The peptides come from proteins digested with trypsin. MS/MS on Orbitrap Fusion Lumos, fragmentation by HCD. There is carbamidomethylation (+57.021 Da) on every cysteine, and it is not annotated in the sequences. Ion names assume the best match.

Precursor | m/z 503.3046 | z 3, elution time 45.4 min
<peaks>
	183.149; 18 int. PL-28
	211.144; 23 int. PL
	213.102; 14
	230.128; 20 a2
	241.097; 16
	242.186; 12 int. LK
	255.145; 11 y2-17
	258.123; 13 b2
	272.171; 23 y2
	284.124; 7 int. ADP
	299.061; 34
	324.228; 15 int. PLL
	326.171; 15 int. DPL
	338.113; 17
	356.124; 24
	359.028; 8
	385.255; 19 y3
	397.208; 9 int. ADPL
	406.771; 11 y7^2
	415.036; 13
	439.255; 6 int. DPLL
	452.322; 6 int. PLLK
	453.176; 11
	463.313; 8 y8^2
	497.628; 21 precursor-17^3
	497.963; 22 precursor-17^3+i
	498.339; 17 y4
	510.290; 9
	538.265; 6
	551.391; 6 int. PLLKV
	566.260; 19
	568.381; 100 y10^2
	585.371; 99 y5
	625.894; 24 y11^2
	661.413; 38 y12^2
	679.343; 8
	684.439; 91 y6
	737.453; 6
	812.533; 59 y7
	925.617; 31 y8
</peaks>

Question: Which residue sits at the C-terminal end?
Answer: R, arginine.

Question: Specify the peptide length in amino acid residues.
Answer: 13 residues.

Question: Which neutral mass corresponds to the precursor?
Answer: 1506.892 Da, calculated as (m/z − 1.00728) × 3.

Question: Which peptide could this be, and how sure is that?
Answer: WADPLLKVSIIPR
Conf.: firm
Other contenders: none

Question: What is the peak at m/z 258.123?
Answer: What appears at m/z 258.123 is b2, namely the first 2 residues (WA), charge 1+.